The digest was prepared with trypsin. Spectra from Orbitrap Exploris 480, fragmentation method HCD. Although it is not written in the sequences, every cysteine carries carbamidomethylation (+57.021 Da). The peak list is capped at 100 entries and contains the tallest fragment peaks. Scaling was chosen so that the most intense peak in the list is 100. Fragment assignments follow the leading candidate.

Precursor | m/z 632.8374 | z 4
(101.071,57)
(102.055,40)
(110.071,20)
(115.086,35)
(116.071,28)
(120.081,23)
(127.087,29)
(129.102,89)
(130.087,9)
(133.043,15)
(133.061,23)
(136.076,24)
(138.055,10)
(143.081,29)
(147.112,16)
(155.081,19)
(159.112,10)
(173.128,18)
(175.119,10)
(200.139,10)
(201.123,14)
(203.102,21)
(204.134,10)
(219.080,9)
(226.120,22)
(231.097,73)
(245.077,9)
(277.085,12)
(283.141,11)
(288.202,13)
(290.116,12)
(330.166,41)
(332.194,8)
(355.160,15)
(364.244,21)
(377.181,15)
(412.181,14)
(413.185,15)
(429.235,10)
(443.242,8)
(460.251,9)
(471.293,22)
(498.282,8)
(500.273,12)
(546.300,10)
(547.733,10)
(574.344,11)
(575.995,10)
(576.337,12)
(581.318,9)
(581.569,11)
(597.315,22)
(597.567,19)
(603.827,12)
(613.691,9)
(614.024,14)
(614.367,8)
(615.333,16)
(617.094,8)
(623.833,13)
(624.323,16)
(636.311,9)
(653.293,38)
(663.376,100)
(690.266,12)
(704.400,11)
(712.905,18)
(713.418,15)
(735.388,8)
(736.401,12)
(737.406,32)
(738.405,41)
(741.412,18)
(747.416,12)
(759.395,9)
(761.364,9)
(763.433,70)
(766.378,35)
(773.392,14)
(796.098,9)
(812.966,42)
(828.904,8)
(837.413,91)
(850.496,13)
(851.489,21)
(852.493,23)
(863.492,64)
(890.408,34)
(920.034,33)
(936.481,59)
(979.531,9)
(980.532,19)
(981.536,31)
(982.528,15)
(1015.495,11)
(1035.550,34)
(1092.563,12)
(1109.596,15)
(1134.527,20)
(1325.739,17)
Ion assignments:
147.11	y1
471.29	y4
364.24	y6 2+
1325.74	y11
663.38	y11 2+
712.91	y12 2+
763.43	y13 2+
812.97	y14 2+
863.49	y15 2+
576.00	y15 3+
920.03	y16 2+
613.69	y16 3+
796.10	y21 3+
597.32	y21 4+
143.08	b2
290.12	b3
129.10	y1-H2O
130.09	y1-NH3
704.40	y12-NH3 2+
226.12	b3-CH4SO
355.16	b4-CH4SO
115.09	a2
101.07	imm(Q)
102.06	imm(E)
597.57	y21 4+ isotope
614.02	y16 3+ isotope
Likeliest peptide: AAM(+15.99)EN(+0.98)GVLTVTVPKEEDKKPQVK, 95%
PTMs: oxidation on M3 and deamidation on N5
Calculated monoisotopic mass: 2527.3204 Da
Mass error: +0.1 ppm
Backbone bonds with an ion: 11 of 22
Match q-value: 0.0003
Residues the ladder does not order: E4-V7, P13-D17, P20-V22